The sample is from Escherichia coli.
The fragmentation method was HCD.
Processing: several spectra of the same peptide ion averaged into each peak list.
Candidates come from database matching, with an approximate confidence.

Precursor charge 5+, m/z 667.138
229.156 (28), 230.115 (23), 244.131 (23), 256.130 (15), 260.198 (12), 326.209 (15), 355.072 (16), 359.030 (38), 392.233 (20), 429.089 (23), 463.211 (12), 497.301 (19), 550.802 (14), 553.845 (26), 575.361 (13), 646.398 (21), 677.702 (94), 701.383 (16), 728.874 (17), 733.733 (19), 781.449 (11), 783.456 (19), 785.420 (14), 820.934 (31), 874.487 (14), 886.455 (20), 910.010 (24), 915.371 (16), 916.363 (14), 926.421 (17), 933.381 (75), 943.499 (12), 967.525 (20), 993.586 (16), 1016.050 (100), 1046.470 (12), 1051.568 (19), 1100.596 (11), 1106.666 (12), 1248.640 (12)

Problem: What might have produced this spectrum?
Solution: VTGETNTDDLSPAPDAWSRPDIPLHALAMLK
ID confidence: 0.99

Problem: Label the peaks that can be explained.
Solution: 256.13 (int SPA); 260.20 (y2); 392.23 (y7^2); 497.30 (y9^2); 553.85 (y10^2); 575.36 (y5); 646.40 (y6); 677.70 (y18^3); 701.38 (y19^3); 733.73 (y20^3); 781.45 (y14^2); 783.46 (y7); 874.49 (y15^2); 910.01 (y16^2); 915.37 (b9-H2O); 916.36 (b9-NH3); 933.38 (b9); 967.53 (y17^2); 993.59 (y9); 1016.05 (y18^2); 1046.47 (b10); 1051.57 (y19^2); 1106.67 (y10)

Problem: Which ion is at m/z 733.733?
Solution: mz=733.733; ion=y20^3; description=the last 20 residues (PAPDAWSRPDIPLHALAMLK), charge 3+

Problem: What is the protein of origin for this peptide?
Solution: Aconitate hydratase B (acnB, P36683), residues 173 to 203.

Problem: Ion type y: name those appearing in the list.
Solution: y2, y5, y6, y7, y9, y10, y14, y15, y16, y17, y18, y19 and y20.

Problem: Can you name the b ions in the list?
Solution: b9 and b10.